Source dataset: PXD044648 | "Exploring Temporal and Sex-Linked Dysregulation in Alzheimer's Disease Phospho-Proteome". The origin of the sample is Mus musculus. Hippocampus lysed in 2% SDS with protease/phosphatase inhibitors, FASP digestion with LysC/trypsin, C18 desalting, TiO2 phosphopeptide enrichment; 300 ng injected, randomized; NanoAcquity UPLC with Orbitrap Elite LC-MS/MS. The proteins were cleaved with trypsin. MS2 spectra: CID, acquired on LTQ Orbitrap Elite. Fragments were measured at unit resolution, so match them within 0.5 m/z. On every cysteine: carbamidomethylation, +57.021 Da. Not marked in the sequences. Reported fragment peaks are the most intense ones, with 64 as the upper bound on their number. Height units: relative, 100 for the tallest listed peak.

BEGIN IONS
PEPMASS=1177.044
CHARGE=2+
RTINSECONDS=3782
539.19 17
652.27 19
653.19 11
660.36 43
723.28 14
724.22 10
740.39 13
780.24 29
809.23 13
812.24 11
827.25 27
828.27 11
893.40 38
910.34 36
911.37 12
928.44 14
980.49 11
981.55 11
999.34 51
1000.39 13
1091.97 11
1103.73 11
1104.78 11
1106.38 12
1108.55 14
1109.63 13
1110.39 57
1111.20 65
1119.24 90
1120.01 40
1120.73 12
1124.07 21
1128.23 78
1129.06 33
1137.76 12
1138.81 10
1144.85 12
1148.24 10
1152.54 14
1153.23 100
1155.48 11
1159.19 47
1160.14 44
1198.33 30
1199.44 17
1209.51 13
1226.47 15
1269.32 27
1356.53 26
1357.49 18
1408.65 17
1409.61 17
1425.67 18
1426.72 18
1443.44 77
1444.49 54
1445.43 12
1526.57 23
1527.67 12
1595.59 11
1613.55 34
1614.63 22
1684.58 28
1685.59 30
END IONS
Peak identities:
660.36	y6
827.25	y7 +S[+79.9663]
928.44	y8 +T
999.34	y9 +A
1198.33	y11 +AQ
1269.32	y12 +A
1356.53	y13 +S
1443.44	y14 +S
1613.55	y16 +GI
1684.58	y17 +A
740.39	b7
910.34	b9 +GI
1155.48	b12 +SSA
1226.47	b13 +A
1425.67	b15 +QA
1526.57	b16 +T
809.23	y7-H2O
539.19	b5-NH3
652.27	b6-NH3
723.28	b7-NH3
780.24	b8-NH3
893.40	b9-NH3
980.49	b10-NH3
1209.51	b13-NH3
1408.65	b15-NH3
1595.59	b17-H3PO4 or y16-H2O
1128.23	p-H3PO4^2
828.27	y7 isotope
911.37	b9 isotope
1000.39	y9 isotope
1199.44	y11 isotope
1357.49	y13 isotope
1409.61	b15-NH3 isotope
1426.72	b15 isotope
1444.49	y14 isotope
1527.67	b16 isotope
1614.63	y16 isotope
1685.59	y17 isotope
Peptide: QVQEAIAGISSAAQATS[+79.9663]PTDEAK (confidence 99%)
PTMs: phosphorylation on S17 | Elemental formula: C94H158N27O41P | Theoretical neutral mass: 2352.0846 Da | Intensity explained: 58% | Protein: Catenin alpha-2 (Ctnna2, Q61301) | Location: 246-268 | Measured neutral mass: 2352.073 Da | Residues whose order the peaks leave open: Q1-I6, G8-I9, P18-K23